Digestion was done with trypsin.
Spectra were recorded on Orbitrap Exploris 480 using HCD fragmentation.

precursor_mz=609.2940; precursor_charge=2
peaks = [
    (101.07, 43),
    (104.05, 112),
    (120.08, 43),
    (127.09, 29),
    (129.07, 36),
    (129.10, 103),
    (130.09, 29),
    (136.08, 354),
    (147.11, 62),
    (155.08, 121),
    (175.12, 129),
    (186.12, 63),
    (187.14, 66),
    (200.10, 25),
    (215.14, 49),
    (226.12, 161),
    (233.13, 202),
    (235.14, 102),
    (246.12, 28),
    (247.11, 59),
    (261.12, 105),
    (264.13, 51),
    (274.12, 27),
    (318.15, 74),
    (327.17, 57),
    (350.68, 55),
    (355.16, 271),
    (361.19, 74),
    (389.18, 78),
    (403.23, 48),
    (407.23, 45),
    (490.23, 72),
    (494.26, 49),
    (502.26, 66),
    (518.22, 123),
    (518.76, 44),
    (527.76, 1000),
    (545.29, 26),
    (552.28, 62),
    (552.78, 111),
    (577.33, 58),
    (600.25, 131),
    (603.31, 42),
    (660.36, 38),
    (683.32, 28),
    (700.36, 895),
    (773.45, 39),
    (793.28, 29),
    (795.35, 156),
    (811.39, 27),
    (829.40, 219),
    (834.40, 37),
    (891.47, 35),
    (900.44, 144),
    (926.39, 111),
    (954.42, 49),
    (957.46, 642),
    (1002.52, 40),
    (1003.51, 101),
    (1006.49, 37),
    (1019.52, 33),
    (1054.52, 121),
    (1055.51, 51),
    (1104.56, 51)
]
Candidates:
#1 YPGAEPAEVER (0.99)
Modifications: none
Calculated monoisotopic mass: 1216.5724 Da
Backbone bonds with an ion: 8 of 10
Fragment matches: 101.07 -> int(GA-CO), 127.09 -> int(PG-CO), 129.07 -> int(GA), 136.08 -> Y immonium, 155.08 -> int(PG), 175.12 -> y1, 226.12 -> int(PGA), 233.13 -> a2, 261.12 -> b2, 318.15 -> b3, 350.68 -> y6(2+), 355.16 -> int(PGAE), 361.19 -> a4, 389.18 -> b4, 403.23 -> y3, 490.23 -> a5, 518.22 -> b5, 518.76 -> y10-H2O(2+), 527.76 -> y10(2+), 603.31 -> y5, 700.36 -> y6, 811.39 -> y7-H2O, 829.40 -> y7, 900.44 -> y8, 957.46 -> y9, 1054.52 -> y10